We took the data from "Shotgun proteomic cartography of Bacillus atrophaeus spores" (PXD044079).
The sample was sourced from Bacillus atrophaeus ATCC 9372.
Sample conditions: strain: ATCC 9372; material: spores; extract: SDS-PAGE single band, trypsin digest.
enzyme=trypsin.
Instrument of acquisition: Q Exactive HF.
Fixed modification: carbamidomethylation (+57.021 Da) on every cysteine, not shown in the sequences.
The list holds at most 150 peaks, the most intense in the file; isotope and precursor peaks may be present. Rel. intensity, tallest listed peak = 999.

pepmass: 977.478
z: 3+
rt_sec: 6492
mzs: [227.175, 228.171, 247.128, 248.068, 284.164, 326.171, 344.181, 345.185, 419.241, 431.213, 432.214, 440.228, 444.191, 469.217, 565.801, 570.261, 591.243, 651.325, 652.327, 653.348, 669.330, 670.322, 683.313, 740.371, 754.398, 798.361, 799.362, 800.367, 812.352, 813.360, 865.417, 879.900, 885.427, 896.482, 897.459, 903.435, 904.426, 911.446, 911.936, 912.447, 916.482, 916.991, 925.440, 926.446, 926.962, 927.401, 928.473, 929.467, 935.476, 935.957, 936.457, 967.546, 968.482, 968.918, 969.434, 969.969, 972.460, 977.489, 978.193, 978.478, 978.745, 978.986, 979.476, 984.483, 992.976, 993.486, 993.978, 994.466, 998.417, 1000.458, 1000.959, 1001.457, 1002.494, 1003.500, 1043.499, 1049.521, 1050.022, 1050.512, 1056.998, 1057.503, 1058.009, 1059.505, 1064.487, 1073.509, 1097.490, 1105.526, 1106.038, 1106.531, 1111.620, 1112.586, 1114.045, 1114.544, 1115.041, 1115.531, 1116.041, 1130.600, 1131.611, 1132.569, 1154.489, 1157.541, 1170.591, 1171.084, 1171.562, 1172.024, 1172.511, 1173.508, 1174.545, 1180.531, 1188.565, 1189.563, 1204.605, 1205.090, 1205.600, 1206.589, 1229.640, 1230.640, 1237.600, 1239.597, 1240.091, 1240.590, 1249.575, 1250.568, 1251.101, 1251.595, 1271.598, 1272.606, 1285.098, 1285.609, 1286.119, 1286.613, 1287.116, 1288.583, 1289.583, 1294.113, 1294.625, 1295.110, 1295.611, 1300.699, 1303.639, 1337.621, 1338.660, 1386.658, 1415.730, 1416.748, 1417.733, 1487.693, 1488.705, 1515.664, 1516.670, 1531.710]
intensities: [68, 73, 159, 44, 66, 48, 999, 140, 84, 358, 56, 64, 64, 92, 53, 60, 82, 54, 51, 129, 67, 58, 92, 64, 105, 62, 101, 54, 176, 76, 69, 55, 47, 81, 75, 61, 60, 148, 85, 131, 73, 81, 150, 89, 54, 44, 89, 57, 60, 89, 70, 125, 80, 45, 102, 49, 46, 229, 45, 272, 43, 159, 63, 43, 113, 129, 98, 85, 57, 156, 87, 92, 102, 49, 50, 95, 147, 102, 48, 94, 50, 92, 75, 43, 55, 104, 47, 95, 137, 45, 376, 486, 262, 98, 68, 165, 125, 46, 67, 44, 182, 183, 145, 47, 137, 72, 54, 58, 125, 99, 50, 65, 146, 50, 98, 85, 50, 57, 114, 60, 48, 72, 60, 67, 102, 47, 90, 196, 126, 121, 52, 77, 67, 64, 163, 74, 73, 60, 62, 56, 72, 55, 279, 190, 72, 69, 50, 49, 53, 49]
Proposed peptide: VKPWGQTVAYVADPDGHYIEICSPVE 90%
Calculated monoisotopic mass: 2929.3956 Da
Backbone bonds with an ion: 13 of 25
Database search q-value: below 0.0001
Source protein: Glyoxalase family protein (BATR1942_12110, A0ABM5LZS7)
Location: 102-127
Taxon: Bacillus atrophaeus
Measured neutral mass: 2929.412 Da
Order not shown by the fragments: V1-K2, P3-A9, V11-A12, P14-H17, V25-E26
Interpreted peaks: 228.171 = b2+, 247.128 = y2+, 326.171 = y3-H2O+, 344.181 = y3+, 345.185 = y3+ isotope, 431.213 = y4+, 432.214 = y4+ isotope, 444.191 = internal CSPV, 469.217 = internal PWGQ, 565.801 = b10++, 591.243 = y5+, 669.330 = internal PWGQTV, 683.313 = internal PDGHYI, 911.446 = b17++, 967.546 = b9+, 992.976 = b18++, 993.486 = b18++ isotope, 1049.521 = b19++, 1050.022 = b19++ isotope, 1105.526 = b20-NH3++, 1112.586 = b10-H2O+, 1114.045 = b20++, 1114.544 = b20++ isotope, 1115.041 = b20++ 2nd isotope, 1130.600 = b10+, 1131.611 = b10+ isotope, 1170.591 = b21++, 1171.084 = b21++ isotope, 1285.098 = b23-H2O++, 1285.609 = b23-H2O++ isotope, 1286.119 = b23-H2O++ 2nd isotope, 1286.613 = b23-H2O++ 3rd isotope, 1294.113 = b23++, 1294.625 = b23++ isotope, 1300.699 = b12+, 1415.730 = b13+, 1515.664 = y13+, 1516.670 = y13+ isotope
Likely also present: MKPLPHEVTGPDNDLNDFIETYMQK, charge 3, m/z 978.13; its peaks: 670.322 = y5+, 799.362 = y6+, 912.447 = y7+, 1174.545 = y9+, 1288.583 = y10+, 1531.710 = b14+